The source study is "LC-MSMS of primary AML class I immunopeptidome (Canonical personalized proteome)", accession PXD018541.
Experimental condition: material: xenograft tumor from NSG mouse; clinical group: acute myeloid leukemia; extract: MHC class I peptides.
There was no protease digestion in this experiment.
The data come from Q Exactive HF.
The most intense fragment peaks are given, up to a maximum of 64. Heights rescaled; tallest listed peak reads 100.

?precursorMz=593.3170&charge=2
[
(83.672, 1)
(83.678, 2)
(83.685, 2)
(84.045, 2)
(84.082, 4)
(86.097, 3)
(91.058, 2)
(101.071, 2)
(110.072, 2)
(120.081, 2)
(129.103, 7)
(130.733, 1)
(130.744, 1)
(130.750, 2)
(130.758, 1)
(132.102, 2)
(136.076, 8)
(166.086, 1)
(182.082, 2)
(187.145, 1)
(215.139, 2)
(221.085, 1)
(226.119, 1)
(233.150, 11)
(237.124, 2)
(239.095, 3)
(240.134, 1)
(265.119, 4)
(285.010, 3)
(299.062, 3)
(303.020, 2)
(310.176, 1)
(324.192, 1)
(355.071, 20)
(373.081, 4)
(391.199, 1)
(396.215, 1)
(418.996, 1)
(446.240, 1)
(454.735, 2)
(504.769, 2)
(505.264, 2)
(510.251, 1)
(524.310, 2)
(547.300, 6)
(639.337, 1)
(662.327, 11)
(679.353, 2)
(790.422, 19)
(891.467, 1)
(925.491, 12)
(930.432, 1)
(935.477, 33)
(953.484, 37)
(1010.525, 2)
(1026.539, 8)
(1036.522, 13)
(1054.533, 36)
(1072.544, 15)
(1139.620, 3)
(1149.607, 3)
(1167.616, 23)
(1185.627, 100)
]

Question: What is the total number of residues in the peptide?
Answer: 9 residues in total.

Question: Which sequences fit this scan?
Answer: KRFDDKYTL (confident)

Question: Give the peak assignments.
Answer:
- 84.082: immonium K-NH3
- 86.097: immonium L/I
- 120.081: immonium F
- 132.102: y1
- 136.076: immonium Y
- 215.139: y2-H2O
- 233.150: y2
- 237.124: int. YT-CO
- 265.119: int. YT
- 396.215: y3
- 524.310: y4
- 547.300: b4
- 639.337: y5
- 662.327: b5
- 790.422: b6
- 925.491: a7
- 935.477: b7-H2O
- 953.484: b7
- 1026.539: a8
- 1036.522: b8-H2O
- 1054.533: b8
- 1185.627: p